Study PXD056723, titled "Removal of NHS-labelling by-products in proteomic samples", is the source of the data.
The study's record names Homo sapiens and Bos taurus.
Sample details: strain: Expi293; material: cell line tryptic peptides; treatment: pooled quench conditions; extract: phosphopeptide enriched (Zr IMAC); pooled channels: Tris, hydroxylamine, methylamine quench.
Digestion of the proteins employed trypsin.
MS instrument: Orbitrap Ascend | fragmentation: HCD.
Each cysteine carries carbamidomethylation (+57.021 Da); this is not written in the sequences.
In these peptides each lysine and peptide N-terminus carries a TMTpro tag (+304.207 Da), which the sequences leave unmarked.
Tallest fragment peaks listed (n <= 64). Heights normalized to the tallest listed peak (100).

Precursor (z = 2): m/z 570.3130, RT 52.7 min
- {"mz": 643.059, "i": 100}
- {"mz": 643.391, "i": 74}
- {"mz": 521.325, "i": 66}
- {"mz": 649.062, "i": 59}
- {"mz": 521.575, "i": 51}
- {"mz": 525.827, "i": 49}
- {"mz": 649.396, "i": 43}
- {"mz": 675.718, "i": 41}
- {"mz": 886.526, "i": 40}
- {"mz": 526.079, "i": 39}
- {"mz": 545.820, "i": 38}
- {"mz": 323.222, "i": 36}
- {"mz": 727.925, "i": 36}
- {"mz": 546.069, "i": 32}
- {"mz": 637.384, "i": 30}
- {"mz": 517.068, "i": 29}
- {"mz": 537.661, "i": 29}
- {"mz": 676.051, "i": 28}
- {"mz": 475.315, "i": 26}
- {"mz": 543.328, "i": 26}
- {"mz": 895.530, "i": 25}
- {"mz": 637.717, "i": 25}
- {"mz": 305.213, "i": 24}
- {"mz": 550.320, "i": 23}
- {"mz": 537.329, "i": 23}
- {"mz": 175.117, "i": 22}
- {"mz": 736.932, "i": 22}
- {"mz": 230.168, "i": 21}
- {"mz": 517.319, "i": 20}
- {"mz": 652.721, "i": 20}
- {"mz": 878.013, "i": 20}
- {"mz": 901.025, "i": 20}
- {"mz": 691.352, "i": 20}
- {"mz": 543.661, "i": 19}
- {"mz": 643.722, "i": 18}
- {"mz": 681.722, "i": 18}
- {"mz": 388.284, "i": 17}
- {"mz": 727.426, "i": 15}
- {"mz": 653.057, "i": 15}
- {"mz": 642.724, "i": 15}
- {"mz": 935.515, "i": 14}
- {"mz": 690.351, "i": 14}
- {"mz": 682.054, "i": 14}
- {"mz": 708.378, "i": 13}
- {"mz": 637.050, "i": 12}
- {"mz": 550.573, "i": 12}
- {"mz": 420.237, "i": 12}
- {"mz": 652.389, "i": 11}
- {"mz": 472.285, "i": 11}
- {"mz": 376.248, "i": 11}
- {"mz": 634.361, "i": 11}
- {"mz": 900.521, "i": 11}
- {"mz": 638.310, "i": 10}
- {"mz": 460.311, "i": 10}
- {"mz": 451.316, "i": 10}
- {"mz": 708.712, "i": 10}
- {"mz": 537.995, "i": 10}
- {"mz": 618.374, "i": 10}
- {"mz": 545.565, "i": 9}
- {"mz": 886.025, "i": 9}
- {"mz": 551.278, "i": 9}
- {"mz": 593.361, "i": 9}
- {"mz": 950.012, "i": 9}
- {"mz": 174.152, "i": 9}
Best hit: ASSVCRR
Confidence in the match: good
Elemental formula: C39[13C]7H83N15[15N]2O14S; Intensity explained: 8%; Bonds covered: 4 of 6; Residues the ladder does not order: C5-R6
What each peak is: 175.117 y1, 376.248 b1, 550.320 b3, 649.396 b4, 305.213 tag ion